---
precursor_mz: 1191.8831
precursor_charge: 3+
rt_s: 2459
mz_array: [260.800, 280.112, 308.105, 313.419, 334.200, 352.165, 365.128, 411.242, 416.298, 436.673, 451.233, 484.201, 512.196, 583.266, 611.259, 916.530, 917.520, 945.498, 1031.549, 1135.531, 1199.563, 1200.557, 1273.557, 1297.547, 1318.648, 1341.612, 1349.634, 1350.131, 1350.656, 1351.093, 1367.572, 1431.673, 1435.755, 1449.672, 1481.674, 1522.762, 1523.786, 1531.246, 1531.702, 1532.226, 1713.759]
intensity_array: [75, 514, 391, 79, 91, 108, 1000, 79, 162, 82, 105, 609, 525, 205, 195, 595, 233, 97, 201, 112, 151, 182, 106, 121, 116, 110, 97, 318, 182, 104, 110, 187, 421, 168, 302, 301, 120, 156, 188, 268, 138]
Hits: {"C[Carbamidomethyl]FGFVTYSN[Deamidated]VEEADAAM[Oxidation]AASPHAVDGNTVELKR": "45%", "C[Carbamidomethyl]FGFVTYSNVEEADAAM[Oxidation]AASPHAVDGNTVELKR selected as M+1": "35%"}
A deamidated peptide is hard to tell from a heavier isotope of the unmodified one.
Observed mass: 3572.627 Da
Matched peaks, assuming the first: [(365.13, "b3"), (484.20, "a4"), (916.53, "y8"), (512.20, "b4"), (280.11, "a2"), (1435.76, "y13"), (308.11, "b2"), (1350.13, "y26 2+"), (583.27, "a5"), (1031.55, "y9"), (611.26, "b5"), (1531.70, "y29 2+"), (1431.67, "y27 2+"), (416.30, "y3"), (1199.56, "y23 2+"), (1341.61, "y26-NH3 2+"), (352.17, "FGF internal"), (451.23, "FGFV internal")]

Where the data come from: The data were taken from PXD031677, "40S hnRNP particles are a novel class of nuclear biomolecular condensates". Sample organism: Homo sapiens. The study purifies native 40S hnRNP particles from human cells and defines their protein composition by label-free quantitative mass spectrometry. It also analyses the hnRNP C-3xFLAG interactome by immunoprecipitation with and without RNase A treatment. The proteins were cleaved with trypsin.